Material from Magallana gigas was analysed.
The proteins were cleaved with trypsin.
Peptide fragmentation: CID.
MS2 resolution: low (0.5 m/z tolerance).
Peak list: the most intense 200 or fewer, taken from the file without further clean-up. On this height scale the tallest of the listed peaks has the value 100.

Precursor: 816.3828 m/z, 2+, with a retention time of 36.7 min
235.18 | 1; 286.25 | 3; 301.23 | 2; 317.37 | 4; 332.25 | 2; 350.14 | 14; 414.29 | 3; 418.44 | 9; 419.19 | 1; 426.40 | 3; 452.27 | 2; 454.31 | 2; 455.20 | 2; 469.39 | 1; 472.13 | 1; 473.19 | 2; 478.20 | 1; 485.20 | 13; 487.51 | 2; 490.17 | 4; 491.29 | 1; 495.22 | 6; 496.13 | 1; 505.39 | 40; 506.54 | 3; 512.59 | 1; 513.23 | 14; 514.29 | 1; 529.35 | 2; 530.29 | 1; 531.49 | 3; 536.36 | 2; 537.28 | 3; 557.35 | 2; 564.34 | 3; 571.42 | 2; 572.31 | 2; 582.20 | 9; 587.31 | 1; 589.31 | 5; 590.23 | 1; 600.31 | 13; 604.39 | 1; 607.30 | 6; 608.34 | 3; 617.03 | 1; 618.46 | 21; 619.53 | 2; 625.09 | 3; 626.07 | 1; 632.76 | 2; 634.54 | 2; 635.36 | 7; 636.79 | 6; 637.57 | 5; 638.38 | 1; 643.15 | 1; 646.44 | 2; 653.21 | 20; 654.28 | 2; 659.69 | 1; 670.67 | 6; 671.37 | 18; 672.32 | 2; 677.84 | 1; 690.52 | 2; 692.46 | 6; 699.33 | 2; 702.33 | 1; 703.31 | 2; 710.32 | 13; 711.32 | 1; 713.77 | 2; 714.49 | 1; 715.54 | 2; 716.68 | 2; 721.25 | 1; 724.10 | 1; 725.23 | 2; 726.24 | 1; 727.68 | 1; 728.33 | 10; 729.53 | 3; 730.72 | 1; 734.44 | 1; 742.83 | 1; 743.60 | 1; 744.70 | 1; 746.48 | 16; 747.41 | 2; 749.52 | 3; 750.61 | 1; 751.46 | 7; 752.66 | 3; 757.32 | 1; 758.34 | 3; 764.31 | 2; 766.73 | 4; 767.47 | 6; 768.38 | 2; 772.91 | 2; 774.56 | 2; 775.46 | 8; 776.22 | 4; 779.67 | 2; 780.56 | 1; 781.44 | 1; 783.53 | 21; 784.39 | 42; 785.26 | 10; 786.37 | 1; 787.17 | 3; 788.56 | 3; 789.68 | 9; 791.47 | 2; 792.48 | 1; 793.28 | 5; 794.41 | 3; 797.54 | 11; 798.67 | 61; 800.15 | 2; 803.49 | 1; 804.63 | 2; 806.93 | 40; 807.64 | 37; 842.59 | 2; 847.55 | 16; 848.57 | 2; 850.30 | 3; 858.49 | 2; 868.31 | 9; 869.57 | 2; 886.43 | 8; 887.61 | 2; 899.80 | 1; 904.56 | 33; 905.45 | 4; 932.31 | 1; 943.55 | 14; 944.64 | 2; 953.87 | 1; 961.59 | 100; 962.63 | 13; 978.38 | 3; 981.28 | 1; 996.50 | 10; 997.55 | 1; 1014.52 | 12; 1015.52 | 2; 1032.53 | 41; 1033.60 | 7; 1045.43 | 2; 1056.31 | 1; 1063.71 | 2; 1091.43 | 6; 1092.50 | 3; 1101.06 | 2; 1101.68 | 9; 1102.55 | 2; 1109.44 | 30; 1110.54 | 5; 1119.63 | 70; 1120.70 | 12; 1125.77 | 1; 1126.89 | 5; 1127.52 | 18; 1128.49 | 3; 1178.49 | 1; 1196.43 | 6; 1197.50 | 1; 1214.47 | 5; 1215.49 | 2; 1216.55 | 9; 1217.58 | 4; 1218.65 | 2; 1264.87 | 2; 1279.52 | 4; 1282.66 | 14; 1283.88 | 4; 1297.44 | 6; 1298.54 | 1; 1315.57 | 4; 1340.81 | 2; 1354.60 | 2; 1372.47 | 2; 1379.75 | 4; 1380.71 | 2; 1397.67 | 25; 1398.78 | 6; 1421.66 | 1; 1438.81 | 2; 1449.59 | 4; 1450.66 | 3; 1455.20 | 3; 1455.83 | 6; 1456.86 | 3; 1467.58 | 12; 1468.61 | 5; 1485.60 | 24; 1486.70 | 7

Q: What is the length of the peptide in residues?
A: A total of 16 residues.

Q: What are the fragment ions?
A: 317.37: y3 +GIK | 418.44: y4 +T | 505.39: y5 +S | 618.46: y6 +I | 746.48: y7 +Q | 847.55: y8 +T | 904.56: y9 +G | 961.59: y10 +G | 1032.53: y11 +A | 1119.63: y12 +S | 1282.66: y13 +Y | 1397.67: y14 +D | 350.14: b3 +SM(ox)D | 513.23: b4 +Y | 600.31: b5 +S | 671.37: b6 +A | 728.33: b7 +G | 886.43: b9 +GT | 1014.52: b10 +Q | 1127.52: b11 +I | 1214.47: b12 +S | 1315.57: b13 +T | 1485.60: b15 +GI | 943.55: y10-H2O | 1101.68: y12-H2O | 1379.75: y14-H2O | 495.22: b4-H2O | 582.20: b5-H2O | 653.21: b6-H2O | 710.32: b7-H2O | 868.31: b9-H2O | 996.50: b10-H2O | 1109.44: b11-H2O | 485.20: a4 | 572.31: a5 | 806.93: p-H2O(2+) | 496.13: b4-H2O isotope | 506.54: y5 isotope | 514.29: b4 isotope | 619.53: y6 isotope | 672.32: b6 isotope | 711.32: b7-H2O isotope | 747.41: y7 isotope | 848.57: y8 isotope | 887.61: b9 isotope | 905.45: y9 isotope | 962.63: y10 isotope | 997.55: b10-H2O isotope | 1015.52: b10 isotope | 1033.60: y11 isotope | 1120.70: y12 isotope | 1128.49: b11 isotope | 1215.49: b12 isotope | 1398.78: y14 isotope | 1486.70: b15 isotope

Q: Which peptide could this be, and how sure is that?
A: SM(ox)DYSAGGTQISTGIK (99%)

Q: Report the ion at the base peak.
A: The m/z 961.59 peak is y10, meaning the last 10 residues (GGTQISTGIK), charge 1+.

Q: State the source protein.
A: Fibropellin-1 (A0A8W8MEQ3), residues 255 to 270.